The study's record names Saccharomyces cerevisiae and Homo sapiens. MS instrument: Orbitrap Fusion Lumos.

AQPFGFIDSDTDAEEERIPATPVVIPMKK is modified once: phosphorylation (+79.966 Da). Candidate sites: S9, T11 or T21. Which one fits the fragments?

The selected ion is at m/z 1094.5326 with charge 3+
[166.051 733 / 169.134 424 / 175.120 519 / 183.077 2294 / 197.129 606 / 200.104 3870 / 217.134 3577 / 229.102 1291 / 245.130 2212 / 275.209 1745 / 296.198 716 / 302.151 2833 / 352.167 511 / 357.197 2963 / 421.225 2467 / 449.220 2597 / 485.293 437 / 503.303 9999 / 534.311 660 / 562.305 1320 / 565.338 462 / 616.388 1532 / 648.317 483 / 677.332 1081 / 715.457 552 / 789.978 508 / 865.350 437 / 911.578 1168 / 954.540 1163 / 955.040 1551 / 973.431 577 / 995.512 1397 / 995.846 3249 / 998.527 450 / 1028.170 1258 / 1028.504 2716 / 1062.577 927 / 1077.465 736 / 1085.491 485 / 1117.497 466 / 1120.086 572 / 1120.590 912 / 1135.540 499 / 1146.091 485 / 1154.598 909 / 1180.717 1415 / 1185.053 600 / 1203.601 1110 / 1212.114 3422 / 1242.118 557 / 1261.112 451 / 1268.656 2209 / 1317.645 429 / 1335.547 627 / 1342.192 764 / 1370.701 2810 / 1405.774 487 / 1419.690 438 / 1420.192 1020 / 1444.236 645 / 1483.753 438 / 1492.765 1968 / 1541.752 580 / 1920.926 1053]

AQPFGFIDS[Phospho]DTDAEEERIPATPVVIPMKK, modified at S9. The evidence from y19(2+) at 1062.577 and y20(2+) at 1120.086 fits S9 and not T11. Fits S9, not T21: y17(2+) at 954.540, y19(2+) at 1062.577 and y11 at 1180.717.

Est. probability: 0.98
Peak identities:
| m/z | ion |
|---|---|
| 169.134 | internal PV-CO |
| 183.077 | b2-NH3 |
| 197.129 | internal PV |
| 200.104 | b2 |
| 217.134 | internal PF-CO |
| 229.102 | internal PM |
| 245.130 | internal PF |
| 275.209 | y2 |
| 296.198 | internal PVV |
| 302.151 | internal PFG |
| 352.167 | internal FGF |
| 357.197 | internal PMK |
| 449.220 | internal PFGF |
| 485.293 | y4-H2O |
| 503.303 | y4 |
| 562.305 | internal PFGFI |
| 565.338 | internal PATPVV |
| 616.388 | y5 |
| 648.317 | b6 |
| 677.332 | internal PFGFID |
| 715.457 | y6 |
| 789.978 | y14(2+) |
| 911.578 | y8 |
| 954.540 | y17(2+) |
| 955.040 | y17(2+) M+1 |
| 1028.170 | y27(3+) |
| 1028.504 | y27(3+) M+1 |
| 1062.577 | y19(2+) |
| 1120.086 | y20(2+) |
| 1120.590 | y20(2+) M+1 |
| 1154.598 | y21-H3PO4(2+) |
| 1180.717 | y11 |
| 1203.601 | y21(2+) |
| 1212.114 | y22-H3PO4(2+) |
| 1261.112 | y22(2+) |
| 1268.656 | y23-H3PO4(2+) |
| 1317.645 | y23(2+) |
| 1342.192 | y24-H3PO4(2+) |
| 1370.701 | y25-H3PO4(2+) |
| 1419.690 | y25(2+) |
| 1420.192 | y25(2+) M+1 |
| 1444.236 | y26-H3PO4(2+) |
| 1492.765 | y27-H3PO4(2+) |
| 1541.752 | y27(2+) |